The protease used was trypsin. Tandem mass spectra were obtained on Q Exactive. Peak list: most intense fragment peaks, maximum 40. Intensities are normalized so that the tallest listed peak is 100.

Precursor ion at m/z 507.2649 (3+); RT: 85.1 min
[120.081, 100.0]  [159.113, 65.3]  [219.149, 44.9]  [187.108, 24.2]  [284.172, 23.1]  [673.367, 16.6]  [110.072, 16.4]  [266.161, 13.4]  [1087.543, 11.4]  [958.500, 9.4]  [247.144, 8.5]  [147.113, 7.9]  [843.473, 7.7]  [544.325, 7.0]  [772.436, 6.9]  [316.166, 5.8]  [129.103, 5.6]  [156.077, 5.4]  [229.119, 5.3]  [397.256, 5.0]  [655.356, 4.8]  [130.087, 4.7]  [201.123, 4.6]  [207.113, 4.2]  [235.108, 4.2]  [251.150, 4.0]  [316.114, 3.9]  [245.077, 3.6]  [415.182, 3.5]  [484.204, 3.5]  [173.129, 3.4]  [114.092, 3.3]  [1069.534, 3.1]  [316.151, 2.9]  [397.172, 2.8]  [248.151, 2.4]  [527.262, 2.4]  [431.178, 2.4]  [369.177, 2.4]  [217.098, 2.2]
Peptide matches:
1. VFSVEDAVEFIHK 0.99
Modified residues: none
Explained intensity: 95%
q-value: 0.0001
Order not fixed by the main ion series: V1-F2, S3-V4
Fragment annotation: 110.07 (imm(H)) | 120.08 (imm(F)) | 129.10 (y1-18) | 130.09 (y1-17) | 147.11 (y1) | 159.11 (int SV-28) | 187.11 (int SV) | 201.12 (int VE-28) | 207.11 (int FS-28) | 217.10 (int FS-18) | 219.15 (a2) | 229.12 (int VE) | 235.11 (int FS) | 245.08 (int ED) | 247.14 (b2) | 251.15 (int IH) | 266.16 (y2-18) | 284.17 (y2) | 316.11 (int EDA) | 316.15 (int SVE) | 316.17 (b3-18) | 397.26 (y3) | 415.18 (int VEDA) | 431.18 (int SVED) | 527.26 (int EFIH) | 544.33 (y4) | 655.36 (y5-18) | 673.37 (y5) | 772.44 (y6) | 843.47 (y7) | 958.50 (y8) | 1069.53 (y9-18) | 1087.54 (y9)